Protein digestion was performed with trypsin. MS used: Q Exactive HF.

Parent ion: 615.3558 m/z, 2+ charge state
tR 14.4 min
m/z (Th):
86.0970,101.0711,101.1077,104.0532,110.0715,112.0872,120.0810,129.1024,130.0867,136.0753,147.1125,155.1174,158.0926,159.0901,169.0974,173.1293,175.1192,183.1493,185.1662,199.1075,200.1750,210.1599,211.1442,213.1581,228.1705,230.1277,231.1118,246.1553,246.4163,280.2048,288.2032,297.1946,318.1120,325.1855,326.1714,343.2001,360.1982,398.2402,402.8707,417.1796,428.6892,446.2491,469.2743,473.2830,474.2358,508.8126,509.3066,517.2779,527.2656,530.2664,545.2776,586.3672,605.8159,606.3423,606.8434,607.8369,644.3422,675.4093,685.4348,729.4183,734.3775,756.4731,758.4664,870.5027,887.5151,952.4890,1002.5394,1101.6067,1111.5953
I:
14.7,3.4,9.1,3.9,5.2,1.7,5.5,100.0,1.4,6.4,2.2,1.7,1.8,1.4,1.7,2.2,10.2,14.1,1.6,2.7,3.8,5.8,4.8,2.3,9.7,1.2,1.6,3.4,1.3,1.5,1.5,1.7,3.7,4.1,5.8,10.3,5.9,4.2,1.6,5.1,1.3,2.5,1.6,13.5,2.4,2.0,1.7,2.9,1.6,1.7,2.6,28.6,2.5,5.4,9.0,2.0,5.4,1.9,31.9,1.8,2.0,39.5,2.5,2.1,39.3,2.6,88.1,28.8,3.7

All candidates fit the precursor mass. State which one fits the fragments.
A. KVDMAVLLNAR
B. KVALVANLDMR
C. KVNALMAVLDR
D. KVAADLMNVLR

A

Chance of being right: 99%
Peak identities:
Imm-L/I	86.0970
a1	101.1077
Imm-M	104.0532
Imm-R-NH3	112.0872
y1-NH3	158.0926
y1	175.1192
VL-CO internal	185.1662
a2	200.1750
b2-H2O	210.1599
b2-NH3	211.1442
VL internal	213.1581
b2	228.1705
y2	246.1553
DMA internal	318.1120
b3-H2O	325.1855
b3-NH3	326.1714
b3	343.2001
y3	360.1982
VDMA internal	417.1796
y4	473.2830
b4	474.2358
a5	517.2779
b5-H2O	527.2656
b5	545.2776
y5	586.3672
p-NH3^2	606.8434
b6	644.3422
y6	685.4348
y7	756.4731
b8	870.5027
y8	887.5151
y9	1002.5394
y10	1101.6067